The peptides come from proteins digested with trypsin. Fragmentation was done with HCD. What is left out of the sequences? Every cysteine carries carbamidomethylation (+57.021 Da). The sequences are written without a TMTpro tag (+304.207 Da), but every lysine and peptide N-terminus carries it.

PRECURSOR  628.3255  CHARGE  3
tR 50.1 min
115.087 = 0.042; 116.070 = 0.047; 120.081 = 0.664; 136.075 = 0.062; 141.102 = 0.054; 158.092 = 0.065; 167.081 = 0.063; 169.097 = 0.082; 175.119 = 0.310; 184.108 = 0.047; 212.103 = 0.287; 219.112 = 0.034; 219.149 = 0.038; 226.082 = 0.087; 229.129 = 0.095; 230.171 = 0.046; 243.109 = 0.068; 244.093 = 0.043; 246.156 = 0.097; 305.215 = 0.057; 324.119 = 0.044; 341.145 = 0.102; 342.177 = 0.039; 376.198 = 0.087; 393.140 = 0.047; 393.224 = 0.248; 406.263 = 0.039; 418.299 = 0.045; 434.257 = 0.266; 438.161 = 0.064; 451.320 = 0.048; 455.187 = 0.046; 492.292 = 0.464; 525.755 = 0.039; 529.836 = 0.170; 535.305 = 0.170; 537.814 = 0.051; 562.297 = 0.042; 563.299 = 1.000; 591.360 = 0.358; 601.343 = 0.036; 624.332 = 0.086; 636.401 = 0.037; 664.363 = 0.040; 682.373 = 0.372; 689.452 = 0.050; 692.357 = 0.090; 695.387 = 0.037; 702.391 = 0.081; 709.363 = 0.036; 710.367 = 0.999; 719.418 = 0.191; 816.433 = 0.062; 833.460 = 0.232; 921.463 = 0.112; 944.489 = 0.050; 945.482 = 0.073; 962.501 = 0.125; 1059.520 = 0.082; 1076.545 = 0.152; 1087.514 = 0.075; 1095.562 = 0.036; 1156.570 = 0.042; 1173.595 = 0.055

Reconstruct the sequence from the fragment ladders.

The 3+ precursor at m/z 628.3255 corresponds to a neutral mass of 1881.955 Da.

y fragments, read from the C-terminus, starting with one water and one proton (19.018):
y1 175.119: +156.101 = R
y2 246.156: +71.037 = A
y3 393.224: +147.068 = F
y4 492.292: +99.068 = V
y5 591.360: +99.068 = V
y6 719.418: +128.058 = Q
y7 833.460: +114.042 = N
y8 962.501: +129.041 = E
y9 1076.545: +114.044 = N
y10 1173.595: +97.050 = P
What remains between the final y ion and the whole peptide (MH+)? 709.37 = an unread stretch

b series (read from the N-terminus; start 1.007, a proton):
b1 434.257: +433.250 = E with the terminal +304.21
b2 563.299: +129.042 = E
b3 710.367: +147.068 = F
b5 921.463: +211.096 = a gap consistent with N + P

The matching peptide is EEFPNENQVVFAR; 1881.955 Da is its calculated mass.

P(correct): 99%
Peaks accounted for: 120.081 imm. F, 158.092 y1-17, 175.119 y1, 184.108 PN-28 internal, 212.103 PN internal, 219.112 FA internal, 226.082 NE-18 internal, 229.129 y2-17, 243.109 NQ internal, 244.093 NE internal, 246.156 y2, 305.215 tag ion, 341.145 PNE internal, 342.177 NQV internal, 376.198 y3-17, 393.224 y3, 406.263 a1, 434.257 b1, 455.187 PNEN internal, 492.292 y4, 535.305 a2, 563.299 b2, 591.360 y5, 682.373 a3, 692.357 b3-18, 702.391 y6-17, 710.367 b3, 719.418 y6, 816.433 y7-17, 833.460 y7, 921.463 b5, 944.489 y8-18, 945.482 y8-17, 962.501 y8, 1059.520 y9-17, 1076.545 y9, 1156.570 y10-17, 1173.595 y10